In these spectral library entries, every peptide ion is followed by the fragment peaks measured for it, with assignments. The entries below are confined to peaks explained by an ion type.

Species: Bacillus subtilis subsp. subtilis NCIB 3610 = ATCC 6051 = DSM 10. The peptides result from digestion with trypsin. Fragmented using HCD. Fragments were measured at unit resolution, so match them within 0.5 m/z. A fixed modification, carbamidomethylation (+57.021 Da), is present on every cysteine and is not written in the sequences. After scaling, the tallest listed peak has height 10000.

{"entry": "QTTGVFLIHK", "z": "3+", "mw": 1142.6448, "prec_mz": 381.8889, "m_z": [284.17, 657.37, 397.20, 510.25, 370.22, 469.19, 407.21, 266.11, 329.36, 379.06, 658.27, 470.20, 398.15, 813.45, 388.13, 230.14, 814.49, 487.23], "h": [10000, 8136, 6491, 6464, 6413, 5710, 5205, 5010, 4118, 2741, 2554, 1960, 1941, 1591, 1403, 1363, 897, 762], "ann": ["y2", "y5", "y3", "y4", "b4-H2O or y6-NH3^2+", "b5-H2O", "y7^2+", "y2-H2O", "y5^2+", "y6^2+ or y3-H2O", "y5 isotope", "b5-H2O isotope", "y3 isotope", "y7", "b4", "b2", "y7 isotope", "b5"]}
ID confidence: firm, 99%

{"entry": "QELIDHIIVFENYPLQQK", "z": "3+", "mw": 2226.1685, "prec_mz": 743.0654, "m_z": [847.55, 613.32, 425.31, 1061.46, 614.33, 945.43, 258.11, 832.33, 403.15, 890.48, 726.45, 776.28, 531.53, 1062.49, 736.25, 946.44, 385.18, 581.25, 1166.54, 257.15, 467.20, 777.27, 1019.49, 275.21, 833.31, 962.40, 944.47, 891.50, 1043.50, 1020.50], "h": [10000, 7396, 4840, 4666, 3156, 2415, 2209, 2156, 1871, 1813, 1586, 1551, 1429, 1299, 1272, 1233, 1214, 1203, 1053, 1038, 1000, 961, 954, 913, 860, 774, 758, 732, 706, 694], "ann": ["b14-H2O^2+", "y5", "b7^2+", "b9", "y5 isotope", "b8-NH3", "b2", "b7-NH3", "y3", "y7", "b12^2+", "y6", "b9^2+", "b9 isotope", "b6", "b8-NH3 isotope", "y3-H2O", "b5-H2O", "y9", "y2-H2O", "b4-NH3", "y6 isotope", "y8", "y2", "b7-NH3 isotope", "b8", "b8-H2O", "y7 isotope", "b9-H2O", "y8 isotope"]}
ID confidence: firm, 99%

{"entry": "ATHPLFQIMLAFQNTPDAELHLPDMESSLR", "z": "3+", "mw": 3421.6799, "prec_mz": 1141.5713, "m_z": [934.38, 310.19, 520.25, 1188.84, 292.06, 1184.48, 722.27, 1100.44, 407.11, 1047.53, 462.15, 357.16, 1136.11, 935.33, 1048.51, 778.34, 1152.47, 375.15], "h": [10000, 5737, 4462, 4448, 4005, 3441, 3389, 3101, 2924, 2830, 2547, 2339, 2284, 2090, 1968, 1793, 1779, 1734], "ann": ["y8", "b3", "b5", "b21^2+", "b3-H2O", "y10", "y6", "y19^2+", "b4", "y9", "y4", "y3-H2O", "y20^2+", "y8 isotope", "y9 isotope", "b7-NH3", "b10", "y3"]}
ID confidence: firm, 99%